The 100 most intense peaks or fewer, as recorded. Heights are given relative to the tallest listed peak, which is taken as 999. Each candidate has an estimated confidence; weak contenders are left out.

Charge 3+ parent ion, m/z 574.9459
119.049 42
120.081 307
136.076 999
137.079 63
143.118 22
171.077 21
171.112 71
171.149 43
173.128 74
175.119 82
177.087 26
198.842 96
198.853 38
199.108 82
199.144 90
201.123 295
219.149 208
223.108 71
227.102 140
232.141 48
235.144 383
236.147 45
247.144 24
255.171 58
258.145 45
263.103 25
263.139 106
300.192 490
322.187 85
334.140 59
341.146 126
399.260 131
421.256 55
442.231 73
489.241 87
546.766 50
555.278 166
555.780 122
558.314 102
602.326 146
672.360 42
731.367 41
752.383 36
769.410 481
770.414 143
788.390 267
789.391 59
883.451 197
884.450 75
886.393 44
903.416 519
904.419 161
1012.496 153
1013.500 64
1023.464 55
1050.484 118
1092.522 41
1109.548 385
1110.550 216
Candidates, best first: {"VYTSYPENPNHVFR": "99%"}
Modified residues: none
Molecular formula: C79H111N21O23
Theoretical neutral mass: 1721.8162 Da
Precursor mass error: -0.2 ppm
Backbone bonds with an ion: 10 of 13
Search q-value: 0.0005
Protein match: Common salivary protein 1, isoform CRA_a (Csap1, A6HCN7)
Protein positions: 125-138
Order taken from the database: V1-Y2, T3-Y5
Peak identities:
imm F: 120.081
imm Y: 136.076
imm Y 13C: 137.079
y1: 175.119
internal-PE-CO: 199.108
internal-VF-CO: 219.149
internal-PE: 227.102
a2: 235.144
a2 13C: 236.147
internal-VF: 247.144
b2: 263.139
y2: 322.187
internal-PEN: 341.146
y3: 421.256
y7++: 442.231
y9-NH3++: 546.766
y9++: 555.278
y9++ 13C: 555.780
y4: 558.314
y5: 672.360
y6-NH3: 752.383
y6: 769.410
y6 13C: 770.414
y7: 883.451
y7 13C: 884.450
y8: 1012.496
y8 13C: 1013.500
y9-NH3: 1092.522
y9: 1109.548
y9 13C: 1110.550

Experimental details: Organism: Rattus norvegicus. Recorded for this sample: method: nanoLC-MS/MS, data-dependent acquisition, label-free. The digest was prepared with trypsin.